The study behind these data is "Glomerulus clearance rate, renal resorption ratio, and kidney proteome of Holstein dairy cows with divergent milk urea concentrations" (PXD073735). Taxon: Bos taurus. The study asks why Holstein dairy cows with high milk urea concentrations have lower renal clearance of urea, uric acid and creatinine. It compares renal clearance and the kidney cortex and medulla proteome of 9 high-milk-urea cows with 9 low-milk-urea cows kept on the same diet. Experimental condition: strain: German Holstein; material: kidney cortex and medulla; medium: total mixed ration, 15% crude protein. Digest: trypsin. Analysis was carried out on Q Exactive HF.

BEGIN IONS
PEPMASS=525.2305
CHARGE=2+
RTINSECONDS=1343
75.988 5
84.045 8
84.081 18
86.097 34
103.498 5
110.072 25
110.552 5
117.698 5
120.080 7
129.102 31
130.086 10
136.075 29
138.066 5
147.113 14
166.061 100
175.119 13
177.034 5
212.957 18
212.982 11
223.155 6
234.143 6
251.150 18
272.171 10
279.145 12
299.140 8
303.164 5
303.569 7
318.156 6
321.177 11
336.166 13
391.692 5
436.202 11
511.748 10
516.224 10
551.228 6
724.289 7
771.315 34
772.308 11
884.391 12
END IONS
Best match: [Formyl]-HIGYDDSSK
Confidence: very likely, 90%
Modified residues: formylation on the N-terminus
Theoretical neutral mass: 1048.4462 Da
Precursor error: +0.3 ppm
Matched intensity: 74%
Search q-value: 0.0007
From protein: S-adenosylmethionine synthase (MAT2A, A0A3Q1MZ37)
Location: 89-97
Protein's organism: Bos taurus
Precursor neutral mass: 1048.446 Da
Residues the ladder does not order: none
Peak annotations:
m/z 84.08: Imm-K-NH3
m/z 86.10: Imm-L/I
m/z 110.07: Imm-H
m/z 129.10: y1-H2O
m/z 130.09: y1-NH3
m/z 136.08: Imm-Y
m/z 138.07: a1
m/z 147.11: y1
m/z 166.06: b1
m/z 234.14: y2
m/z 251.15: a2
m/z 279.15: b2
m/z 303.16: y3-H2O
m/z 318.16: b3-H2O
m/z 321.18: y3
m/z 336.17: b3
m/z 436.20: y4
m/z 516.22: p-H2O(2+)
m/z 551.23: y5
m/z 771.32: y7
m/z 884.39: y8